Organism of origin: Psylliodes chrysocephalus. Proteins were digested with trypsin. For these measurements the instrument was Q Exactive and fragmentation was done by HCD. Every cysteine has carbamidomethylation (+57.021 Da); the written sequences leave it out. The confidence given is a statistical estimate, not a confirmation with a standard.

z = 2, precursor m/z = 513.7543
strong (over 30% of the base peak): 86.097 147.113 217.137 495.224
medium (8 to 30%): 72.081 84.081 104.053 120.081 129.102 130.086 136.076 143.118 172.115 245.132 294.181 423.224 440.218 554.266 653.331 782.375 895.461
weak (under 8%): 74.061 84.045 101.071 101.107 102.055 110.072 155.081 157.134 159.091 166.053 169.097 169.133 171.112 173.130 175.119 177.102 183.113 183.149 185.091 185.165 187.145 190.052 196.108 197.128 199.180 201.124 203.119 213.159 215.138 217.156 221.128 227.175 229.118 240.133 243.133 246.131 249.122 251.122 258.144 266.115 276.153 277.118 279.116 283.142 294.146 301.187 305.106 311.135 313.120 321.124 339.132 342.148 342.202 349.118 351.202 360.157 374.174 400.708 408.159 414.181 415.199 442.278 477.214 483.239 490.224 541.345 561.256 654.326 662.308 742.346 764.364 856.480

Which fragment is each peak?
{"217.137": "a2", "86.097": "immonium L/I", "147.113": "y1", "782.375": "y6", "104.053": "immonium M", "129.102": "y1-H2O", "120.081": "immonium F", "245.132": "b2", "423.224": "y3", "130.086": "y1-NH3", "84.081": "immonium K-NH3", "653.331": "y5", "554.266": "y4", "72.081": "immonium V", "895.461": "y7", "360.157": "internal-EVM", "229.118": "internal-EV", "276.153": "y2", "215.138": "internal-IE-CO", "201.124": "internal-EV-CO", "258.144": "y2-H2O", "764.364": "y6-H2O", "243.133": "internal-IE", "374.174": "b3", "84.045": "immonium E-H2O", "342.148": "internal-EVM-H2O", "102.055": "immonium E", "277.118": "internal-FE", "408.159": "internal-MFE", "279.116": "internal-MF", "251.122": "internal-MF-CO", "249.122": "internal-FE-CO", "342.202": "internal-IEV", "101.107": "immonium K"}

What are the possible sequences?
MIEVMFEK, 99%